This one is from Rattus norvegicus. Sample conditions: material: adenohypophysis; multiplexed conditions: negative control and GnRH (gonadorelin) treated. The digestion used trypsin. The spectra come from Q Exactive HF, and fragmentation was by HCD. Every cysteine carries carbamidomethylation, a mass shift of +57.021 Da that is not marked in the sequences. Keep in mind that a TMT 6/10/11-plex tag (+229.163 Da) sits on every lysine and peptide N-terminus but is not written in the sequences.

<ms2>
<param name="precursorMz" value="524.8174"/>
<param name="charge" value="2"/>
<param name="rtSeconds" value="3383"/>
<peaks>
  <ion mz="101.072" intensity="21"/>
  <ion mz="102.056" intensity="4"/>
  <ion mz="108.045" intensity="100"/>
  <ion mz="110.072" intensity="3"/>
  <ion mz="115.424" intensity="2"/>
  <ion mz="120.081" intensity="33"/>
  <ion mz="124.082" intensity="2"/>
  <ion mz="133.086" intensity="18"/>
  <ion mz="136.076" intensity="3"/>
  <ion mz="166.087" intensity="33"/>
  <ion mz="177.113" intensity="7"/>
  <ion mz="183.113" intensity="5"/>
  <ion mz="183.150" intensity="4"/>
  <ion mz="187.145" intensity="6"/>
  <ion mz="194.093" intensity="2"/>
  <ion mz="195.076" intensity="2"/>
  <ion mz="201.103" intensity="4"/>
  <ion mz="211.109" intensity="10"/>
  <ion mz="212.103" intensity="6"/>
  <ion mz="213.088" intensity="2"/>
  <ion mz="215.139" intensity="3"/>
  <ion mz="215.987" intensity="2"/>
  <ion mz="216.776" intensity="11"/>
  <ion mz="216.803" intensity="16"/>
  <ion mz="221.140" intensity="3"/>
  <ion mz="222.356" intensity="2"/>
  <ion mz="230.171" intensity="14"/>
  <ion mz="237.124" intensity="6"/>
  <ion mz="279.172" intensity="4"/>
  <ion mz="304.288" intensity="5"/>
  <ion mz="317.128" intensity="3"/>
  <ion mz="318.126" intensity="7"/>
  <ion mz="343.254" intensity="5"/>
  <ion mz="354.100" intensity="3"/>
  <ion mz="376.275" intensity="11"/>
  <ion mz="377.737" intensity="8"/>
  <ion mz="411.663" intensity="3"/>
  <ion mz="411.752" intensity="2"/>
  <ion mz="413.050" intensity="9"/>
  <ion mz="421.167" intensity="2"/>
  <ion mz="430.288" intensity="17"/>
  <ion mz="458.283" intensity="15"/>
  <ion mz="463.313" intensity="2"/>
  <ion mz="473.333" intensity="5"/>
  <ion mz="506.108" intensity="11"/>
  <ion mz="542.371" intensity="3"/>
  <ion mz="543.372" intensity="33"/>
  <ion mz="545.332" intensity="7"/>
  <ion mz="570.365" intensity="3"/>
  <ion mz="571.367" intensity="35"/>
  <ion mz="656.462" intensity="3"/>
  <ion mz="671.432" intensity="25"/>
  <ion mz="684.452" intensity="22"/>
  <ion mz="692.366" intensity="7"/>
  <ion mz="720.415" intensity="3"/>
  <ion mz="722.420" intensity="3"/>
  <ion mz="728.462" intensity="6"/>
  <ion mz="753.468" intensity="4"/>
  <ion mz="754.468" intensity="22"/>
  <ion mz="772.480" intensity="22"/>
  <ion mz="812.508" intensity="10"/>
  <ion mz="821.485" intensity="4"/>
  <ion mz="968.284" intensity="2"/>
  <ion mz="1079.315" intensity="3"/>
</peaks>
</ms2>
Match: IDLLQAF [firm]
Elemental formula: C47[13C]4H82N9[15N]O13 | Precursor error: +3.3 ppm | Observed mass: 1047.620 Da | Specificity: one end was not made by the enzyme | Order not shown by the fragments: none
What each peak is: imm(Q) (101.072) | imm(F) (120.081) | y1 (166.087) | tag ion (230.171) | y2 (237.124) | b1 (343.254) | a2 (430.288) | b2 (458.283) | a3 (543.372) | b3 (571.367) | b4 (684.452) | b5 (812.508)